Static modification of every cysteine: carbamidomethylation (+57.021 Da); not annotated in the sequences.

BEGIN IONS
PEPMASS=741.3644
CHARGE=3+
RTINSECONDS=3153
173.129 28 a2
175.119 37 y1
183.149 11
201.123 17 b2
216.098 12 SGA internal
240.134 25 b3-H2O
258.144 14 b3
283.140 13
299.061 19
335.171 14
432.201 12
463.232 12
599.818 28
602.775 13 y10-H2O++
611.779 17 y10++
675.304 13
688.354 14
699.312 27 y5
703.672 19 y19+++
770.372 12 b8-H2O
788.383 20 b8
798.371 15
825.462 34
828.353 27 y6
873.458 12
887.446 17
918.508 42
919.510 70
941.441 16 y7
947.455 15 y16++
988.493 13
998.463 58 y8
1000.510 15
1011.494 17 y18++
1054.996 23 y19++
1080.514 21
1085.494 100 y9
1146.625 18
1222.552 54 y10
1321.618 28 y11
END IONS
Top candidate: ISGASEKDIVHSGLEYTMER 0.99
Elemental formula: C94H152N26O34S
Monoisotopic mass: 2221.0685 Da
Matched intensity: 60%
Cleavages seen: 13 of 19
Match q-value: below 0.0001
Species: Dreissena polymorpha

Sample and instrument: The analysed material came from Dreissena polymorpha. The protein sample was treated with trypsin for digestion. Acquisition instrument: Q Exactive.